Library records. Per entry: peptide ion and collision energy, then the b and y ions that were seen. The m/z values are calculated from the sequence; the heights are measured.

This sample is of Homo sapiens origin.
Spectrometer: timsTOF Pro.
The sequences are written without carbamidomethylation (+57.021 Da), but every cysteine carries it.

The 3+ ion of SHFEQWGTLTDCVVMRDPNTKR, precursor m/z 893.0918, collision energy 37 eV
> 372.167:75.6 "b3"
> 501.209:63.0 "b4"
> 509.267:7.6 "y8++"
> 615.357:100.0 "y5"
> 629.268:74.8 "b5"
> 688.350:31.1 "y11++"
> 730.384:46.2 "y6"
> 796.388:67.2 "y13++"
> 815.347:70.6 "b6"
> 852.930:7.6 "y14++"
> 872.369:81.5 "b7"
> 896.395:22.7 "b15++"
> 931.964:33.6 "y16++"
> 973.416:39.5 "b8"
> 974.446:26.0 "b16++"
> 1025.004:68.9 "y17++"
> 1031.959:52.1 "b17++"
> 1089.033:86.6 "y18++"
> 1153.554:47.1 "y19++"
> 1187.548:16.0 "b10"
> 1227.089:70.6 "y20++"

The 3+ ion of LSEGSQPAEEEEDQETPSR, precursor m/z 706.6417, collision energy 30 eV
> 359.180:44.3 "y6++"
> 359.204:68.8 "y3"
> 460.251:100.0 "y4"
> 481.215:51.1 "y8++"
> 545.736:26.1 "y9++"
> 589.294:48.9 "y5"
> 602.278:40.9 "b6"
> 674.779:42.0 "y11++"
> 699.331:44.3 "b7"
> 717.353:36.4 "y6"
> 758.824:43.8 "y13++"
> 770.368:23.9 "b8"
> 832.380:14.2 "y7"
> 899.411:26.1 "b9"
> 961.422:26.7 "y8"
> 1028.453:12.5 "b10"
> 1090.465:25.0 "y9"
> 1157.496:5.1 "b11"
> 1219.507:15.3 "y10"
> 1516.640:19.9 "y13"

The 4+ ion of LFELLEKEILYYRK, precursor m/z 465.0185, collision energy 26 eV
> 303.214:68.3 "y2"
> 437.258:93.3 "b7++"
> 556.827:81.7 "y8++"
> 629.341:22.5 "y4"
> 734.432:100.0 "y11++"
> 742.425:21.7 "y5"
> 855.509:79.2 "y6"
> 984.551:58.3 "y7"